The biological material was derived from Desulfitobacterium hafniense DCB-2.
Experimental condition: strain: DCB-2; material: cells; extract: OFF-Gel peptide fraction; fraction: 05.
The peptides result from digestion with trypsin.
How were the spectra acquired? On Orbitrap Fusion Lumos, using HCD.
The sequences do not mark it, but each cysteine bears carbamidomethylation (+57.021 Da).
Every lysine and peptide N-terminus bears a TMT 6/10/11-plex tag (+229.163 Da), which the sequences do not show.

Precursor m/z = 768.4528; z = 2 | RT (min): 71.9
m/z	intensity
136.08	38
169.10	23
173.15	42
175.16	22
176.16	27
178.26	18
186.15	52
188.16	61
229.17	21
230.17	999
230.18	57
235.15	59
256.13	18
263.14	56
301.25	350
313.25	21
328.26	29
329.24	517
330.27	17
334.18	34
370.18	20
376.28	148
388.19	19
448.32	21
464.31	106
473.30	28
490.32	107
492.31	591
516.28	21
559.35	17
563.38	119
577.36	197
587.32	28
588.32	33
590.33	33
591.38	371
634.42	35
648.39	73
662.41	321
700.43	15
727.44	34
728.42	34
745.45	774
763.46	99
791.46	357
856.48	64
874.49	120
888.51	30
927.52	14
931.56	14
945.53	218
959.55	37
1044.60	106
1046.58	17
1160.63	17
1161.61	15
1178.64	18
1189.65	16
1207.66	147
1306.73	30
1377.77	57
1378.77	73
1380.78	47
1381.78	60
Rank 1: VYVAEPASNK
Reliability: 99%
Also possible: none
Mods: only the fixed ones | Molecular formula: C64[13C]8H116N14[15N]2O20 | Calculated mass: 1534.8761 Da | Precursor mass error: +9.7 ppm | Matched intensity: 88% | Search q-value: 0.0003 | Protein match: 4Fe-4S ferredoxin iron-sulfur binding domain protein (Dhaf_3360, B8G2M8) | Location: 85-94 | Neutral mass: 1534.891 Da | Residues whose order the peaks leave open: none
Marked peaks:
- 136.08: imm. Y
- 169.10: int PA
- 230.17: whole tag
- 235.15: int YV-CO
- 256.13: int PAS
- 263.14: int YV
- 301.25: a1
- 329.24: b1
- 334.18: int YVA
- 370.18: int PASN
- 376.28: y1
- 464.31: a2
- 473.30: y2-NH3
- 490.32: y2
- 492.31: b2
- 559.35: y3-H2O
- 563.38: a3
- 577.36: y3
- 591.38: b3
- 634.42: a4
- 648.39: y4
- 662.41: b4
- 727.44: y5-H2O
- 728.42: y5-NH3
- 745.45: y5
- 763.46: a5
- 791.46: b5
- 856.48: y6-H2O
- 874.49: y6
- 888.51: b6
- 927.52: y7-H2O
- 931.56: a7
- 945.53: y7
- 959.55: b7
- 1044.60: y8
- 1046.58: b8
- 1160.63: b9
- 1189.65: y9-H2O
- 1207.66: y9